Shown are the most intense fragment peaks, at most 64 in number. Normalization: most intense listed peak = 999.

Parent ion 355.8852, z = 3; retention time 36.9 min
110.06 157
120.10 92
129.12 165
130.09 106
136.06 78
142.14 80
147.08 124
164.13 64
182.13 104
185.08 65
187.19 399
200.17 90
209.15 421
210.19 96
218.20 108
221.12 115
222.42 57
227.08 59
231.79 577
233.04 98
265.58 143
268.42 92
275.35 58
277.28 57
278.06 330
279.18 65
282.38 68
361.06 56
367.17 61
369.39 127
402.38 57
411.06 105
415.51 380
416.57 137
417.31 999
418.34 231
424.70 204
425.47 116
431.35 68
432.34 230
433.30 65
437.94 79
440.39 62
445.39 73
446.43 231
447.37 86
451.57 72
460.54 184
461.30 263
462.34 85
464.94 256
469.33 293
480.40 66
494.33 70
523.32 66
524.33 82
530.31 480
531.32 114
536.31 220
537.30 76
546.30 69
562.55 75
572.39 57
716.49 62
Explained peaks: 147.08 [y(1)], 218.20 [y(2)], 417.31 [y(4)], 530.31 [y(5)], 265.58 [y(5)++], 716.49 [y(6)], 415.51 [y(7)++], 464.94 [y(8)++], 536.31 [b(4)], 424.70 [b(7)++], 460.54 [b(8)++], 129.12 [y(1)-H2O], 209.15 [a(2) or y(4)++], 418.34 [y(4) isotope], 531.32 [y(5) isotope], 537.30 [b(4) isotope]
Best hit: HVIK(cm)LAQAK [likely, 75%]
Precursor neutral mass: 1064.634 Da

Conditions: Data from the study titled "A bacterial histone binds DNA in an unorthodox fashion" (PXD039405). The study tests whether the histone-fold protein Bd0055 is an abundant chromatin component in the predatory bacterium Bdellovibrio bacteriovorus. Label-free proteomics was done on whole cell extracts of attack-phase cells and on sucrose-gradient fractions (soluble top fraction versus nucleoid fraction) to measure protein abundance and nucleoid enrichment. This deposit holds whole cell extract runs and top-fraction runs, each in duplicate. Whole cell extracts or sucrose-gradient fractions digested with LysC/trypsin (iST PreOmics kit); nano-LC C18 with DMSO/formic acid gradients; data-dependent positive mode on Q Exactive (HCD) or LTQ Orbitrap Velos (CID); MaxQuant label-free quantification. Conditions of this sample: organism: Bdellovibrio bacteriovorus; material: cells; extract: sucrose gradient top fraction (soluble cytosolic proteins); method: LTQ Orbitrap Velos, CID, 120 min stepped gradient. Peptides were produced with trypsin as the protease. Fragmentation = CID. The fragment scans are low resolution (about ±0.5 m/z).